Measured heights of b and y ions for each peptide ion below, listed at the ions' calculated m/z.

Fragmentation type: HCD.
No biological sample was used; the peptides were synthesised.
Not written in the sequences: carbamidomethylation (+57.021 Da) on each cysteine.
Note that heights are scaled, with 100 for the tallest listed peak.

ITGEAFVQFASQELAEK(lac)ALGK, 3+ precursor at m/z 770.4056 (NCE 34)
147.11	37	y1
204.13	71	y2
215.14	46	b2
272.16	17	b3
317.22	46	y3
388.26	50	y4
401.20	46	b4
472.24	26	b5
588.37	42	y5
619.31	31	b6
717.41	58	y6
718.38	12	b7
788.45	100	y7
846.44	43	b8
901.54	71	y8
993.50	9	b9
1030.58	38	y9
1158.64	17	y10
1245.67	44	y11

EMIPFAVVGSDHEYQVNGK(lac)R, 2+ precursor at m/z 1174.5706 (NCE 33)
175.12	53	y1
261.09	98	b2
374.17	21	b3
432.26	19	y3
546.30	36	y4
645.37	28	y5
689.33	17	b6
731.34	12	y12++
773.43	25	y6
780.87	12	y13++
865.93	11	y15++
936.49	36	y7
987.99	42	y17++
1065.53	27	y8
1202.59	80	y9
1317.62	16	y10
1404.65	24	y11
1461.67	100	y12
1560.74	60	y13
1659.81	29	y14
1730.85	12	y15

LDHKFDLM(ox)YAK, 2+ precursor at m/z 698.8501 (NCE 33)
147.11	60	y1
218.15	71	y2
229.12	9	b2
366.18	92	b3
381.21	51	y3
435.23	8	b7++
494.27	28	b4
508.75	14	b8++
516.27	16	y8++
528.25	19	y4
584.79	98	y9++
590.28	8	b9++
641.33	49	y5
641.34	49	b5
642.31	7	y10++
756.36	41	y6
756.37	41	b6
869.45	9	b7
903.43	100	y7
1016.49	12	b8
1031.52	52	y8
1168.58	7	y9
1179.55	6	b9
1250.59	7	b10